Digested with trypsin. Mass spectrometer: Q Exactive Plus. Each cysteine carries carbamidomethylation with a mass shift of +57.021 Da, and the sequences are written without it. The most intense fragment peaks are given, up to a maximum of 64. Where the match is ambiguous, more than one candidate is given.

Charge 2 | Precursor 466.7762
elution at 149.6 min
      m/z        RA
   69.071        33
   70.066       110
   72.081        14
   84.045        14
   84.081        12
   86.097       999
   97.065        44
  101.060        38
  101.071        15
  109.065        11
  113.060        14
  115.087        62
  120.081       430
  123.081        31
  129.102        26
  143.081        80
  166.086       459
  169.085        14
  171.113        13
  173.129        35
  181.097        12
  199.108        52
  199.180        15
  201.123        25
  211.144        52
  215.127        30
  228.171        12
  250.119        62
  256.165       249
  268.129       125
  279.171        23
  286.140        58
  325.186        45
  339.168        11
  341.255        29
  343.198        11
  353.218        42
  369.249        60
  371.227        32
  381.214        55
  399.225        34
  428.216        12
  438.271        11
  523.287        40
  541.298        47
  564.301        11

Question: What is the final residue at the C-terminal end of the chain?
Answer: Phenylalanine (F).

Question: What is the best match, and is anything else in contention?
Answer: AAILPTSIF
Confidence in the match: very likely

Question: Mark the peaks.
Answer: imm. P = 70.066, imm. L/I = 86.097, a2 = 115.087, imm. F = 120.081, b2 = 143.081, y1 = 166.086, internal-PT-CO = 171.113, internal-SI-CO = 173.129, internal-PT-H2O = 181.097, internal-PT = 199.108, internal-SI = 201.123, internal-LP = 211.144, a3 = 228.171, b3 = 256.165, internal-PTS-H2O = 268.129, y2 = 279.171, internal-PTS = 286.140, a4 = 341.255, b4 = 369.249, internal-LPTS = 399.225, y5 = 564.301

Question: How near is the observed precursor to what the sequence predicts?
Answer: The calculated m/z equals 466.7762; accordingly, the error equals 0.0 ppm.

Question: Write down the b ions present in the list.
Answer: b2, b3 and b4.